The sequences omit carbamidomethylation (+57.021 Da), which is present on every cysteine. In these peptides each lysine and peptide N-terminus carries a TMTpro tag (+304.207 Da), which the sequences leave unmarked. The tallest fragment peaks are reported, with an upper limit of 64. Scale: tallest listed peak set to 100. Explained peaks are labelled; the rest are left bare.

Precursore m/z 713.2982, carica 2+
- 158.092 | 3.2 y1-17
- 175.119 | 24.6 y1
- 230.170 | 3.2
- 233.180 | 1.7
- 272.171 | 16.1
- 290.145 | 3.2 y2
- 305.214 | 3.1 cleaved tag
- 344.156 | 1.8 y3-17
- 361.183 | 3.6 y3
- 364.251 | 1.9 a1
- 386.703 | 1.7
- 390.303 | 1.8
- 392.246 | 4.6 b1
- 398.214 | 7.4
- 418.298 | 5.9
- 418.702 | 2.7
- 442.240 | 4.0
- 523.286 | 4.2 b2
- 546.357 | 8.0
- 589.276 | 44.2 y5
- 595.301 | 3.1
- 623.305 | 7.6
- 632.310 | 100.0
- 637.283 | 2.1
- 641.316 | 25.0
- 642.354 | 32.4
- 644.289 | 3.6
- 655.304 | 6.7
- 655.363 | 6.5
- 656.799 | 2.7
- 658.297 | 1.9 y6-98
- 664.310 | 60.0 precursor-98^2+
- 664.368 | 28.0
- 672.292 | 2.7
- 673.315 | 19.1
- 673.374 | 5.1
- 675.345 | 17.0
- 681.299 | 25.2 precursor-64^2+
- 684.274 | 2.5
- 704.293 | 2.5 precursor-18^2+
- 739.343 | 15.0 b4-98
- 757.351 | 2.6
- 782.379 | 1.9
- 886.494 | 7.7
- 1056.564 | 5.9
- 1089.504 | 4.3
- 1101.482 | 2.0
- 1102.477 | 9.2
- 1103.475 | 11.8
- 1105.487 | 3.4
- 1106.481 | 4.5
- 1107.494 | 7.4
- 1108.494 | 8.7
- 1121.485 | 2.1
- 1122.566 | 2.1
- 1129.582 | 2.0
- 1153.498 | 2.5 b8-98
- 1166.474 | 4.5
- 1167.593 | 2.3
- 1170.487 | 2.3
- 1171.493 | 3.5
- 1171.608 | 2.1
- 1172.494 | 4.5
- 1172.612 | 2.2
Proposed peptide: SMM(+15.99)S(+79.97)PMADR (high, 95%)
PTMs: oxidation on M3 and phosphorylation on S4
Chemical formula: C47[13C]7H94N13[15N]2O21PS3
Theoretical neutral mass: 1424.5824 Da
Matched intensity: 33%
From protein: Protein SON (SON, P18583)
Protein positions: 1073-1081

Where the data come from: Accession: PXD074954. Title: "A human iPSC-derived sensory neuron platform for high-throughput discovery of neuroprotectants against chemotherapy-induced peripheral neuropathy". Sample species: Homo sapiens. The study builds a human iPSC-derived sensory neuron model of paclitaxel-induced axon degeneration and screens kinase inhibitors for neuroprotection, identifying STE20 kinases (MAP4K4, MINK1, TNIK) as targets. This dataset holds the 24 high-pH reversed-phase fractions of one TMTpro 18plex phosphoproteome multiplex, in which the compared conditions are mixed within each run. Experimental condition: run type: fraction series; extract: Fe-NTA phosphopeptide enrichment; fraction: 14. Digest: trypsin. Instrument used: Orbitrap Ascend. Fragmentation used: HCD.